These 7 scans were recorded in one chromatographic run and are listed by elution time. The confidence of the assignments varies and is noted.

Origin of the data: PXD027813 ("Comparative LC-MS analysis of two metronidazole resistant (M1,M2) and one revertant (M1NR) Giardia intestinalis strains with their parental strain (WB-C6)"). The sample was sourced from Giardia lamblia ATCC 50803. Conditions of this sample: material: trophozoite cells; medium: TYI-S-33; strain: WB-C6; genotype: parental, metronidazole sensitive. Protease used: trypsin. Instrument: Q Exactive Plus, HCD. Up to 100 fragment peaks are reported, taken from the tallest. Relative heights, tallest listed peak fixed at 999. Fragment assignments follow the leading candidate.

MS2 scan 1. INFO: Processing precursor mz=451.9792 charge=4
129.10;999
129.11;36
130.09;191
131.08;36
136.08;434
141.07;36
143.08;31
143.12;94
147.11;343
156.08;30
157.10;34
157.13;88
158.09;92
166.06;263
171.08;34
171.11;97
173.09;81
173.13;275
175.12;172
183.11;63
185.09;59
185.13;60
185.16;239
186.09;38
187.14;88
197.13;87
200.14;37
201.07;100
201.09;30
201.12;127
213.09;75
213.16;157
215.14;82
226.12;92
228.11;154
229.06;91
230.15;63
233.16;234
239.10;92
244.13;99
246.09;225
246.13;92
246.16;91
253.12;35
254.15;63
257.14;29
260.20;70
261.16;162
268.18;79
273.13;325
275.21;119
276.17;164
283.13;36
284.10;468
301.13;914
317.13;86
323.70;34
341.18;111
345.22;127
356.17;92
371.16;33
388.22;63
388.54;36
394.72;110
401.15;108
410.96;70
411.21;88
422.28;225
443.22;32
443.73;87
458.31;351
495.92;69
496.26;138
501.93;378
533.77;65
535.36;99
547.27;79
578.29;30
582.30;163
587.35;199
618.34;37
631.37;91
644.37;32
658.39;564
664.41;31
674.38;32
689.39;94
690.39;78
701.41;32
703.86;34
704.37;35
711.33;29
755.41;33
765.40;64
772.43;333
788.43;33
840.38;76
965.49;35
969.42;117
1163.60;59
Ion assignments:
- 147.11: y1 +K
- 275.21: y2 +K
- 422.28: y3 +F
- 535.36: y4 +L
- 268.18: y4^2
- 664.41: y5 +E
- 965.49: y8 +GDE
- 533.77: y9^2 +T
- 1163.60: y10 +P
- 582.30: y10^2
- 388.54: y10^3
- 703.86: y12^2 +DK
- 501.93: y13^3 +P
- 410.96: y14^4 +H
- 301.13: b2 +YH
- 129.10: y1-18
- 130.09: y1-17
- 323.70: y5-18^2
- 388.22: y6-18^2
- 273.13: a2
- 341.18: PDK internal
- 371.16: PTGD internal
- 136.08: immonium Y
- 411.21: y14^4 isotope
Top candidate: YHPDKPTGDEELFKK selected as M+1
ID confidence: 99%
Calculated mass: 1802.8839 Da
Backbone bonds with an ion: 11 of 14

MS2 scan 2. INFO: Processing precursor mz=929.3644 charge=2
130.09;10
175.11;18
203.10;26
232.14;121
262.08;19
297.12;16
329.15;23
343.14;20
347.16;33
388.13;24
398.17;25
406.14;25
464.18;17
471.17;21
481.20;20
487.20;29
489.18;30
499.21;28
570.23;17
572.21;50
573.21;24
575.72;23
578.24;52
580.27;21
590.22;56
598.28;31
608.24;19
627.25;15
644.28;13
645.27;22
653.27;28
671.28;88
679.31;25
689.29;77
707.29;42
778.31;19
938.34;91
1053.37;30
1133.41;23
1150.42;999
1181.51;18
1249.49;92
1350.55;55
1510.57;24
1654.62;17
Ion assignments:
- 232.14: y2 +GR
- 578.24: y5 +C(+57.02)AD
- 778.31: y7 +AE
- 938.34: y8 +C(+57.02)
- 1053.37: y9 +D
- 1150.42: y10 +P
- 575.72: y10^2
- 1249.49: y11 +V
- 1350.55: y12 +T
- 1654.62: y15 +GSC(+57.02)
- 203.10: b2 +TT
- 347.16: b4 +GS
- 608.24: b6 +C(+57.02)T
- 707.29: b7 +V
- 1510.57: b14
- 1133.41: y10-17
- 329.15: b4-18
- 489.18: b5-18
- 590.22: b6-18
- 689.29: b7-18
- 175.11: a2
- 679.31: a7
- 262.08: C(+57.02)T internal
- 406.14: TGSC(+57.02) internal
Top candidate: TTGSC(+57.02)TVPDC(+57.02)AEC(+57.02)ADGR selected as M+1
ID confidence: 99%
Calculated mass: 1855.7135 Da
Backbone bonds with an ion: 11 of 16

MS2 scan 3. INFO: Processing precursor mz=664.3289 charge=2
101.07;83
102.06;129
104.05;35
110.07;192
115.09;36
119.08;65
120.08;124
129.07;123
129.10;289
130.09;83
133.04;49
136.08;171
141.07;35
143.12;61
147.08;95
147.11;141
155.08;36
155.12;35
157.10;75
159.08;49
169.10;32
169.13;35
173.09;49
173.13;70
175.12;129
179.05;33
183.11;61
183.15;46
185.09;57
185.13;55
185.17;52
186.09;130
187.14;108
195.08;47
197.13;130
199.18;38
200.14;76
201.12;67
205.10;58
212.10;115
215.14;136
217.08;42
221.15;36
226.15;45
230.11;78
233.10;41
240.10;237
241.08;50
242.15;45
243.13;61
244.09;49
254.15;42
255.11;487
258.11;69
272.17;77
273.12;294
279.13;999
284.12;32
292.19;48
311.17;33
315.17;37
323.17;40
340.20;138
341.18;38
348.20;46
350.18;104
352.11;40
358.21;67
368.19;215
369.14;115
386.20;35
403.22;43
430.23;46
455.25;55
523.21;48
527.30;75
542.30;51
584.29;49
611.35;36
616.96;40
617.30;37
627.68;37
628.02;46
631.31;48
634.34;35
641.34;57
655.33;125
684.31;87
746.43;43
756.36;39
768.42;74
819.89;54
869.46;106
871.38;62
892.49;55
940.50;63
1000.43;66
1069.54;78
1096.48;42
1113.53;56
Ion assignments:
- 175.12: y1 +R
- 272.17: y2 +P
- 430.23: y4 +GT
- 527.30: y5 +P
- 641.34: y6 +N
- 756.36: y7 +D
- 871.38: y8 +D
- 1000.43: y9 +E
- 1113.53: y10 +L
- 215.14: b2 +LT
- 1096.48: y10-17
- 197.13: b2-18
- 187.14: a2
- 655.33: prec-18^2
- 102.06: immonium E
Top candidate: LTLEDDNPGTPR
ID confidence: 90%
Calculated mass: 1326.6416 Da
Backbone bonds with an ion: 9 of 11
Cleavage: one end was not made by the enzyme

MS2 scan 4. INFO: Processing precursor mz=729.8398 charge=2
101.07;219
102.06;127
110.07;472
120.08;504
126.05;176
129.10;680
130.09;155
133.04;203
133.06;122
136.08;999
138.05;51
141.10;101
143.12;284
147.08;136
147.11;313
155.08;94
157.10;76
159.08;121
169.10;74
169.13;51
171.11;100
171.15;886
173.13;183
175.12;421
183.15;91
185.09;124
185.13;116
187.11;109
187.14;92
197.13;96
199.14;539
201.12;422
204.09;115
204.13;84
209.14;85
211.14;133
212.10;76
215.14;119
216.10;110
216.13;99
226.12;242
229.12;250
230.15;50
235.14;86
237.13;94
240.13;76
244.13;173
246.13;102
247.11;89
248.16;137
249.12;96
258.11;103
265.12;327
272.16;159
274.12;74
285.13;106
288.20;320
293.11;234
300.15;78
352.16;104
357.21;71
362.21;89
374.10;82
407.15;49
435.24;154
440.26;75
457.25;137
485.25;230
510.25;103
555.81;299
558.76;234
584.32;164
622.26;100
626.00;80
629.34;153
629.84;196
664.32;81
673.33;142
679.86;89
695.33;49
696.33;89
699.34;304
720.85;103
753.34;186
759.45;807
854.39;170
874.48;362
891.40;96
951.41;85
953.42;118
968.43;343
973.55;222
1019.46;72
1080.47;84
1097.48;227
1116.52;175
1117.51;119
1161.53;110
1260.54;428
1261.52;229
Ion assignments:
- 147.11: y1 +K
- 248.16: y2 +T
- 510.25: y4 +DF
- 753.34: y6 +GE(+57.02)
- 854.39: y7 +T
- 968.43: y8 +N
- 1097.48: y9 +E
- 1260.54: y10 +Y
- 199.14: b2 +VV
- 362.21: b3 +Y
- 129.10: y1-18
- 130.09: y1-17
- 230.15: y2-18
- 951.41: y8-17
- 622.26: y10-17^2
- 171.15: a2
- 407.15: YEN internal
- 102.06: immonium E
- 120.08: immonium F
- 136.08: immonium Y
Top candidate: VVYENTGE(+57.02)DFTK
ID confidence: 65%
Alternatives: VVYENTGED(+57.02)FTK (prob. 5%)

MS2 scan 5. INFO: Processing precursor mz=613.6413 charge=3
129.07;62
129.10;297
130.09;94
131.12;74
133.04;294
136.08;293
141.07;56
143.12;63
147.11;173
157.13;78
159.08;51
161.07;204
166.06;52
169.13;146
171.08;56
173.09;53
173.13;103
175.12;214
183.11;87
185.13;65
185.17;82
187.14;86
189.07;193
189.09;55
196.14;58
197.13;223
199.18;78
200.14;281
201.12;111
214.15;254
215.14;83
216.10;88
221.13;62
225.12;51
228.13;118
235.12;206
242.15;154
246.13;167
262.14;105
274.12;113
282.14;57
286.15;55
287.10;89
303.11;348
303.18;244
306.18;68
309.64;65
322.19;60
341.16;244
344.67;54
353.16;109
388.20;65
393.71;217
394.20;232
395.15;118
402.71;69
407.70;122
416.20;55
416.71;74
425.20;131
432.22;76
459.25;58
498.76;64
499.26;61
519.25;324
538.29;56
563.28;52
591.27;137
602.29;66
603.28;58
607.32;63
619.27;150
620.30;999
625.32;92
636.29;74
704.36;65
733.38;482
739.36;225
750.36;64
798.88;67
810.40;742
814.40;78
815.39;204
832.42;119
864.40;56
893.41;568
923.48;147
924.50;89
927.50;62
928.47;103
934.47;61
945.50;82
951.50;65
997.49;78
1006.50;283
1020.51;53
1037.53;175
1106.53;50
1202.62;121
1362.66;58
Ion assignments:
- 175.12: y1 +R
- 303.18: y2 +Q
- 432.22: y3 +E
- 519.25: y4 +S
- 620.30: y5 +T
- 733.38: y6 +I
- 893.41: y7 +C(+57.02)
- 1006.50: y8 +L
- 1202.62: y10 +PV
- 1362.66: y11 +C(+57.02)
- 750.36: y12^2 +H
- 798.88: y13^2 +P
- 242.15: b2 +QL
- 636.29: b5 +PHC(+57.02)
- 832.42: b7 +PV
- 416.71: b7^2
- 945.50: b8 +L
- 286.15: y2-17
- 602.29: y5-18
- 225.12: b2-17
- 619.27: b5-17
- 309.64: b5-18^2
- 814.40: b7-18
- 815.39: b7-17
- 407.70: b7-18^2
- 928.47: b8-17
- 214.15: a2
- 395.15: PHC(+57.02) internal
- 591.27: PHC(+57.02)PV internal
- 704.36: PHC(+57.02)PVL internal
- 133.04: immonium C(cam)
Top candidate: QLPHC(+57.02)PVLC(+57.02)ITSEQR selected as M+1
ID confidence: 99%
Calculated mass: 1836.8975 Da
Backbone bonds with an ion: 12 of 14

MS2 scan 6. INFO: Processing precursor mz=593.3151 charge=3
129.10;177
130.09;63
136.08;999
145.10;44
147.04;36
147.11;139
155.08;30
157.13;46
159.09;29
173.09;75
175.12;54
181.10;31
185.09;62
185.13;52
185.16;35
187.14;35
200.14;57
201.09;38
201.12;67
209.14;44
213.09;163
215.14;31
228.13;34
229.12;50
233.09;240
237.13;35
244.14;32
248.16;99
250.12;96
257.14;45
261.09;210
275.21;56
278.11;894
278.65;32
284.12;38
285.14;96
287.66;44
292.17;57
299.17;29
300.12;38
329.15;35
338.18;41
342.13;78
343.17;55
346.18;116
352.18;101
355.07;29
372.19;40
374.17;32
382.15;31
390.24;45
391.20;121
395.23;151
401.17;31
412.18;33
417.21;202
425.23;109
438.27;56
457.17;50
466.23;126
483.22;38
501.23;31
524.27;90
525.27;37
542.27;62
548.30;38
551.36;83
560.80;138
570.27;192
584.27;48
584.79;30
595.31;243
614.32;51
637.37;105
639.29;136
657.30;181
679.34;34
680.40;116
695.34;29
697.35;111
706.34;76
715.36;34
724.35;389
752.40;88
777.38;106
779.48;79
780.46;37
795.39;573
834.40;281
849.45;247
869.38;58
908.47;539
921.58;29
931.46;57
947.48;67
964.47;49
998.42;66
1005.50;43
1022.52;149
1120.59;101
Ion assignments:
- 147.11: y1 +K
- 145.10: y3^2 +AA
- 390.24: y4 +T
- 548.30: y6 +SA
- 777.38: y9 +GGD
- 834.40: y10 +G
- 947.48: y11 +I
- 173.09: b2 +AT
- 501.23: b6
- 715.36: b8 +IT
- 129.10: y1-18
- 130.09: y1-17
- 200.14: y2-18
- 201.12: y2-17
- 155.08: b2-18
- 284.12: b3-18
- 412.18: b5-18
- 483.22: b6-18
- 697.35: b8-18
Top candidate: ATEAGAITIIGGGDSATAAK selected as M+3
ID confidence: 90%
Calculated mass: 1773.9109 Da
Backbone bonds with an ion: 10 of 19

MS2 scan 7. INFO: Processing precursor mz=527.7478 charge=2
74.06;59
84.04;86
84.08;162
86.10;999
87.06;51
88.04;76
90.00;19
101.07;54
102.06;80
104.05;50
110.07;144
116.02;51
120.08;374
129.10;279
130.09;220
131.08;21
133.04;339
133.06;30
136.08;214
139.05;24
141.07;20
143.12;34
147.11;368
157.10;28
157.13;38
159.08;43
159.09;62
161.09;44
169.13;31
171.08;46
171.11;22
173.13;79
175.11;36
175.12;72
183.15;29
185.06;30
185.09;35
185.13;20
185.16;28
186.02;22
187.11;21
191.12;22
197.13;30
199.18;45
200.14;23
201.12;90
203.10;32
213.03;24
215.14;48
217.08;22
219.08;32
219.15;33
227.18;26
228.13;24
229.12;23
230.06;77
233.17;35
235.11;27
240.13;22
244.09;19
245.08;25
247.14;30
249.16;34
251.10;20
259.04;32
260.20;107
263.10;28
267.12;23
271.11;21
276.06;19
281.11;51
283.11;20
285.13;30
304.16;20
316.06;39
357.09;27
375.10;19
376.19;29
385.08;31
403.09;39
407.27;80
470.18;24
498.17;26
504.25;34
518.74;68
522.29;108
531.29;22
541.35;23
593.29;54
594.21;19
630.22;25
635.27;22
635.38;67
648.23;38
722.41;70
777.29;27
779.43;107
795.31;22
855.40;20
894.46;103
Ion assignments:
- 147.11: y1 +K
- 260.20: y2 +I
- 407.27: y3 +F
- 522.29: y4 +D
- 635.38: y5 +L
- 722.41: y6 +S
- 779.43: y7 +G
- 894.46: y8 +N(+0.98)
- 276.06: b2 +C(+57.02)N(+0.98)
- 648.23: b6
- 129.10: y1-18
- 130.09: y1-17
- 259.04: b2-17
- 316.06: b3-17
- 403.09: b4-17
- 630.22: b6-18
- 777.29: b7-18
- 133.04: a1
- 518.74: prec-18^2
- 173.13: SL-28 internal
- 201.12: SL internal
- 229.12: LD internal
- 235.11: DF-28 internal
- 263.10: DF internal
- 376.19: LDF internal
- 84.08: immonium K-17
- 86.10: immonium L/I
- 88.04: immonium D
- 120.08: immonium F
Top candidate: C(+57.02)N(+0.98)GSLDFIK
ID confidence: 99%
Calculated mass: 1053.4801 Da
Backbone bonds with an ion: 8 of 8